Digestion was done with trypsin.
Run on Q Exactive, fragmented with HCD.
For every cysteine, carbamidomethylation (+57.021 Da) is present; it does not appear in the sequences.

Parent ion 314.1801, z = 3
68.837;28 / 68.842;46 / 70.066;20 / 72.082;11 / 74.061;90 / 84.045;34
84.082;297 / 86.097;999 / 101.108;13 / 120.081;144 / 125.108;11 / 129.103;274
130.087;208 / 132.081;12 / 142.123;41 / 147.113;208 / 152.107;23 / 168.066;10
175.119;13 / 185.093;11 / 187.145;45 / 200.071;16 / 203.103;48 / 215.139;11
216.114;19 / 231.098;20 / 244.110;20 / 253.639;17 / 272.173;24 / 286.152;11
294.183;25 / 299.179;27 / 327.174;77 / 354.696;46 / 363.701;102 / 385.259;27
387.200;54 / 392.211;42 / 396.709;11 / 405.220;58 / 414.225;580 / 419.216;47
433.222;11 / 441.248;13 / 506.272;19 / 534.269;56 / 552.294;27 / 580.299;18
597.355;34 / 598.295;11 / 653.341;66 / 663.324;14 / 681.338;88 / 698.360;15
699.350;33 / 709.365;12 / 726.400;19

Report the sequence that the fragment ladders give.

The 3+ precursor at m/z 314.1801 corresponds to a neutral mass of 939.518 Da.

y series, read from the C-terminus, beginning at water plus a proton (19.018):
y1 147.113: +128.095 = K
y2 294.183: +147.070 = F
y3 441.248: +147.065 = F
y4 597.355: +156.107 = R
y5 726.400: +129.045 = E
Going from the last y ion to the whole peptide (MH+): 214.13 = tentatively L/I + T, order unknown

From these steps alone: <214.13>ERFFK.

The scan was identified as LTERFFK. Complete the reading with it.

- LT: calculated 214.132, observed 214.13
The peptide's calculated mass is 939.518 Da.

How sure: 0.99
Fragment assignments:
86.097	immonium L/I
414.225	y6(2+)
84.082	immonium K-NH3
129.103	y1-H2O
147.113	y1
130.087	y1-NH3
120.081	immonium F
363.701	y5(2+)
74.061	y1(2+)
405.220	y6-H2O(2+)
534.269	internal TERF
387.200	internal TER
203.103	internal TE-CO
354.696	y5-H2O(2+)
187.145	a2
84.045	immonium E-H2O
597.355	y4
299.179	y4(2+)
294.183	y2
231.098	internal TE
726.400	y5
441.248	y3
101.108	immonium K
709.365	y5-NH3
286.152	internal ER
433.222	internal ERF
215.139	b2